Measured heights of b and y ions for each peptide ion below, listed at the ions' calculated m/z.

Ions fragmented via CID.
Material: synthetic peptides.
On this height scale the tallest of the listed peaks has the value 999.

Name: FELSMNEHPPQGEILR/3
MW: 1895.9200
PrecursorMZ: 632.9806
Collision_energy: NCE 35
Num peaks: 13
277.118 170 b2
390.202 40 b3
455.261 30 y8 2+
477.234 20 b4
523.791 10 y9 2+
588.312 20 y10 2+
645.333 70 y11 2+
710.854 120 y12 2+
754.370 440 y13 2+
810.912 999 y14 2+
812.462 80 y7
875.433 50 y15 2+
909.515 20 y8

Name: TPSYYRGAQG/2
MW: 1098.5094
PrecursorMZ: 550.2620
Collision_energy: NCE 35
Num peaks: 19
199.108 190 b2
204.098 50 y2
286.140 40 b3
332.156 20 y4
413.198 90 b7 2+
448.717 40 b8 2+
449.203 120 b4
451.212 160 y8 2+
488.258 130 y5
499.738 999 y9 2+
512.746 609 b9 2+
612.266 30 b5
651.321 579 y6
768.367 80 b6
814.384 210 y7
825.389 20 b7
896.426 170 b8
901.416 539 y8
998.469 20 y9

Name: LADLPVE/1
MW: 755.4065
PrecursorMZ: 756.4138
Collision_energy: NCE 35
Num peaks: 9
247.129 30 y2
300.155 50 b3
344.182 999 y3
413.239 70 b4
457.266 70 y4
510.292 60 b5
572.293 20 y5
609.361 280 b6
643.330 50 y6

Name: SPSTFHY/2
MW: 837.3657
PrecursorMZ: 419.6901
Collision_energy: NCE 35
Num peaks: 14
182.081 260 y1
185.092 559 b2
272.124 40 b3
319.140 230 y2
327.648 110 y5 2+
329.153 160 b6 2+
373.172 40 b4
376.174 999 y6 2+
466.208 160 y3
520.240 20 b5
567.256 170 y4
654.288 839 y5
657.299 200 b6
751.341 40 y6

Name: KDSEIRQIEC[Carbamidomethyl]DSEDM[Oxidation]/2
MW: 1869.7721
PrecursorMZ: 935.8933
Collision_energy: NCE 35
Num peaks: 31
281.080 22 y2
410.123 11 y3
460.204 22 b4
497.155 67 y4
573.288 22 b5
612.182 22 y5
630.306 22 b10 2+
687.820 168 b11 2+
729.389 56 b6
731.336 45 b12 2+
770.816 22 y12 2+
772.212 90 y6
795.857 191 b13 2+
814.332 22 y13 2+
853.370 999 b14 2+
857.448 45 b7
871.846 157 y14 2+
901.255 56 y7
970.532 180 b8
1014.339 11 y8
1099.574 236 b9
1142.398 22 y9
1259.605 22 b10
1298.499 45 y10
1374.632 213 b11
1411.583 56 y11
1461.664 22 b12
1590.706 34 b13
1627.657 67 y13
1705.733 11 b14
1742.684 22 y14

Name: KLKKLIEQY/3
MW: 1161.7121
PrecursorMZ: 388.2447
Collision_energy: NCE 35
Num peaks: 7
182.081 340 y1
310.140 20 y2
362.776 80 b6 2+
427.297 100 b7 2+
491.326 999 b8 2+
517.816 40 y8 2+
853.587 20 b7

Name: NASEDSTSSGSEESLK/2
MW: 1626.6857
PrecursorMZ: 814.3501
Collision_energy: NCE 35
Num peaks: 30
260.197 20 y2
273.119 20 b3
347.229 160 y3
402.162 50 b4
476.271 130 y4
517.189 190 b5
604.221 140 b6
605.314 170 y5
613.773 10 y12 2+
678.294 20 y13 2+
692.346 190 y6
705.269 130 b7
721.810 669 y14 2+
749.368 829 y7
757.329 190 y15 2+
792.301 180 b8
836.400 859 y8
879.333 110 b9
923.432 999 y9
936.354 50 b10
1023.386 50 b11
1024.479 559 y10
1111.511 539 y11
1152.429 100 b12
1226.538 679 y12
1281.471 170 b13
1355.581 310 y13
1368.503 50 b14
1442.613 370 y14
1481.587 140 b15